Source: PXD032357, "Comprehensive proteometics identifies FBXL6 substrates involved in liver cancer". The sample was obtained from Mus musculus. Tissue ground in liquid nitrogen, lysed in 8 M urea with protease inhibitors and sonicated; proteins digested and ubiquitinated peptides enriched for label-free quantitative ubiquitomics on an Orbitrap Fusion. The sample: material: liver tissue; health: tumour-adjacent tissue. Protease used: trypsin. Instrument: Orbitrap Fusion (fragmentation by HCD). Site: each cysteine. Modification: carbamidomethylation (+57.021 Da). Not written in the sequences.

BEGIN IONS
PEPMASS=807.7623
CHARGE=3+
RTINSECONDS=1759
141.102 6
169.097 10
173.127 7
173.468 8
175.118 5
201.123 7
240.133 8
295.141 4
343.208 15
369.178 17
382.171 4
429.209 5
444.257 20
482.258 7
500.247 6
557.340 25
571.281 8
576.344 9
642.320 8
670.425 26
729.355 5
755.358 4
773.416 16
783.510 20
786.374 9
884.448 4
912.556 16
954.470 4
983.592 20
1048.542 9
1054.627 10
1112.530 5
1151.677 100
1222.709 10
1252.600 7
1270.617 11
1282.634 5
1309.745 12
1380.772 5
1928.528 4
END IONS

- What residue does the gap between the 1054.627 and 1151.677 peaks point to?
  The gap equals 97.050 and corresponds to proline (P), which has a residue mass of 97.053.

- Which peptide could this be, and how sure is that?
  ADK[+114.0429]AAASGPASASAPAAEILLTPAR
Reliability: 99%

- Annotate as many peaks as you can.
  internal-PA-CO (141.10), internal-PA (169.10), y1 (175.12), internal-APA (240.13), y3 (343.21), internal-PAAE (369.18), b3 (429.21), y4 (444.26), internal-PAAEI (482.26), b4 (500.25), y5 (557.34), b5 (571.28), y11(2+) (576.34), b6 (642.32), y6 (670.43), b7 (729.36), b17(2+) (755.36), y7 (783.51), b8 (786.37), y8 (912.56), b10 (954.47), y9 (983.59), y10 (1054.63), b12 (1112.53), y11 (1151.68), y12 (1222.71), b14-H2O (1252.60), b14 (1270.62), y13 (1309.75), y14 (1380.77)